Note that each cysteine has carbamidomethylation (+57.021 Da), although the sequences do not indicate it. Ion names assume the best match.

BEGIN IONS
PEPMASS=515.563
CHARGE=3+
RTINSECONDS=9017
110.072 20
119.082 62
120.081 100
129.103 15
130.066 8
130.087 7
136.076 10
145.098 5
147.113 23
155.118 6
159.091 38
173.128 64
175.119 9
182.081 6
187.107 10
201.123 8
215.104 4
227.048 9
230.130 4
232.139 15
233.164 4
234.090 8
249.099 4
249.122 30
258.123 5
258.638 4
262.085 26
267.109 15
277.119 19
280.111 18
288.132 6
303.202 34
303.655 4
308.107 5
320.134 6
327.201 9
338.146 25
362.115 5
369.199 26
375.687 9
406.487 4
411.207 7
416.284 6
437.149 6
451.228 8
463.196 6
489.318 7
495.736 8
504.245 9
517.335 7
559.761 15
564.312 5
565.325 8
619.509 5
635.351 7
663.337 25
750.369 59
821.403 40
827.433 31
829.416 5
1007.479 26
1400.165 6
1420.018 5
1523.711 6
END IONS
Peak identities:
* 175.119 = y1
* 232.139 = y2
* 369.199 = y3
* 258.638 = y4(2+)
* 663.337 = y5
* 750.369 = y6
* 375.687 = y6(2+)
* 821.403 = y7
* 411.207 = y7(2+)
* 1007.479 = y8
* 504.245 = y8(2+)
* 262.085 = b2
* 495.736 = y8-NH3(2+)
* 559.761 = y9-H2O(2+)
* 234.090 = a2
* 230.130 = internal WA-CO
* 249.122 = internal FE-CO
* 258.123 = internal WA
* 277.119 = internal FE
* 280.111 = internal CF-CO
* 308.107 = internal CF
* 437.149 = internal CFE
* 463.196 = internal FEW
* 110.072 = H immonium
* 120.081 = F immonium
* 159.091 = W immonium
Proposed sequence: TCFEWASFFHGR (0.99)
Mods: only the fixed ones
Molecular formula: C72H93N19O18S
Calculated monoisotopic mass: 1543.6667 Da
Bonds covered: 9 of 11
Protein: Frizzled-3 (FZD3, Q9NPG1)
Location: 503-514
Neutral mass: 1543.667 Da
Residues the ladder does not order: T1-C2, F3-E4

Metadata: This one is from Homo sapiens. Sample details: strain: LoVo. Protease used: trypsin. Fragmentation | HCD.